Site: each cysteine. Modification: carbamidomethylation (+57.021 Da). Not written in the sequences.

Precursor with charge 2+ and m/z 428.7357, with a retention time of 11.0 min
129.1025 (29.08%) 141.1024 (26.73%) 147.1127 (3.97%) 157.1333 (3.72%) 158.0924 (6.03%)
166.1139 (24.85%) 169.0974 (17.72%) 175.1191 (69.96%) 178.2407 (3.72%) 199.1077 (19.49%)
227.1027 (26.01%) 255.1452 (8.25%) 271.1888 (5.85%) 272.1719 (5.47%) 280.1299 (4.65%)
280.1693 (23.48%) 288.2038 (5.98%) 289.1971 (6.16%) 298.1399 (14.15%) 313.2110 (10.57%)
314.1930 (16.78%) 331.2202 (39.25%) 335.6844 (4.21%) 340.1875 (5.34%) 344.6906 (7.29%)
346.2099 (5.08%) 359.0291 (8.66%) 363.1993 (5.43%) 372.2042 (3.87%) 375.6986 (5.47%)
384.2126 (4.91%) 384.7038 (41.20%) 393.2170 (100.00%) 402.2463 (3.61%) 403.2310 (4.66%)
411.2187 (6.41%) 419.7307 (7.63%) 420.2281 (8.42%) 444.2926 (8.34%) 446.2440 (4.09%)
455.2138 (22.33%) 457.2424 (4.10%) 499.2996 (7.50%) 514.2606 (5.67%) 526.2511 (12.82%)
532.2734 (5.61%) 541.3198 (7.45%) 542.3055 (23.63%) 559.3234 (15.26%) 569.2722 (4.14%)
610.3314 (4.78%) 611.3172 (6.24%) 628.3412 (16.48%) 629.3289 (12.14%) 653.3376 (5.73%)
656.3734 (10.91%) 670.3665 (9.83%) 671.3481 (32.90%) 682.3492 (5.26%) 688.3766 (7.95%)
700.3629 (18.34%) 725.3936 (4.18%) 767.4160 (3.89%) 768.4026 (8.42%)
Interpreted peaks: [(175.12, "y1 +R"), (331.22, "y2 +R"), (446.24, "y3 +D"), (280.17, "y4(2+) +L"), (688.38, "y5 +E"), (344.69, "y5(2+)"), (393.22, "y6(2+) +P"), (169.10, "b2 +AP"), (298.14, "b3 +E"), (526.25, "b5 +LD"), (682.35, "b6 +R"), (158.09, "y1-NH3"), (313.21, "y2-H2O"), (314.19, "y2-NH3"), (541.32, "y4-H2O"), (542.31, "y4-NH3"), (670.37, "y5-H2O"), (671.35, "y5-NH3"), (335.68, "y5-H2O(2+)"), (767.42, "y6-H2O"), (768.40, "y6-NH3"), (384.21, "y6-H2O(2+)"), (384.70, "y6-NH3(2+)"), (280.13, "b3-H2O"), (141.10, "a2"), (419.73, "prec-H2O(2+)"), (199.11, "int. PE-CO"), (227.10, "int. PE"), (340.19, "int. PEL"), (455.21, "int. PELD"), (514.26, "int. ELDR"), (611.32, "int. PELDR")]
Call: APELDRR - firm, 99%
Modifications: none
Calculated monoisotopic mass: 855.4563 Da
Matched intensity: 69%
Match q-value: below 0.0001
Precursor neutral mass: 855.457 Da

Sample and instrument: Source species: Moorella thermoacetica ATCC 39073. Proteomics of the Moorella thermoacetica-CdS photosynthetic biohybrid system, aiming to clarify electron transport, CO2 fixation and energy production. Recorded for this sample: strain: ATCC 39073. Digestion of the proteins employed trypsin. Instrument: Orbitrap Fusion Lumos (fragmentation by HCD).